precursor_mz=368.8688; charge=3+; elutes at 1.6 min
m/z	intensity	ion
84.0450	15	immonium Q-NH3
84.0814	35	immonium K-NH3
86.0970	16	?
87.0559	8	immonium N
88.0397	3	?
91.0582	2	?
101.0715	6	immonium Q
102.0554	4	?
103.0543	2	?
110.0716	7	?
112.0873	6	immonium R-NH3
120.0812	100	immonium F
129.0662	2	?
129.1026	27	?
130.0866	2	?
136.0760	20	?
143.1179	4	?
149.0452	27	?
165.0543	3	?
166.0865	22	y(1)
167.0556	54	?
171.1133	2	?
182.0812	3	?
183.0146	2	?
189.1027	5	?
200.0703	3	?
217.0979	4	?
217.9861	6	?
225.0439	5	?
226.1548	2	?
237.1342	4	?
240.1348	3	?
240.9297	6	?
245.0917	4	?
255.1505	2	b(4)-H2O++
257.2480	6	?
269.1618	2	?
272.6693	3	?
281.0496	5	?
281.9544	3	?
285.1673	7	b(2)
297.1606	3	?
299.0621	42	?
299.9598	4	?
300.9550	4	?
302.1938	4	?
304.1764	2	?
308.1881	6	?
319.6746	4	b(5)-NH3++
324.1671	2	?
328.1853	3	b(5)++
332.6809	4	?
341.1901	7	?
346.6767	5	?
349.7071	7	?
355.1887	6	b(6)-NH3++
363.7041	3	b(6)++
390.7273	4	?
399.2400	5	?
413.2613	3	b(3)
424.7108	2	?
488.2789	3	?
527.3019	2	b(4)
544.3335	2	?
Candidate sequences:
- RQKNQAVNF, confident, 98%
Chemical formula: C47H77N17O14
Monoisotopic mass: 1103.5836 Da
Mass error: +0.9 ppm
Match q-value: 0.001
Protein: Charged multivesicular body protein 1b (CHMP1B, Q7LBR1)
Position in protein: 57-65
Precursor neutral mass: 1103.585 Da
Residues the ladder does not order: R1-Q2, V7-N8

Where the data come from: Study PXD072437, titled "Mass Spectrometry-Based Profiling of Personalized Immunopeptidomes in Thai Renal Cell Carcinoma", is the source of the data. Sample origin: Homo sapiens. Conditions of this sample: material: kidney tumour tissue; clinical group: renal cell carcinoma; extract: HLA class I immunopeptides (W6/32 immunoprecipitation); fraction: 11. The peptides went into the measurement without being digested by a protease. The spectra were recorded on Q Exactive HF.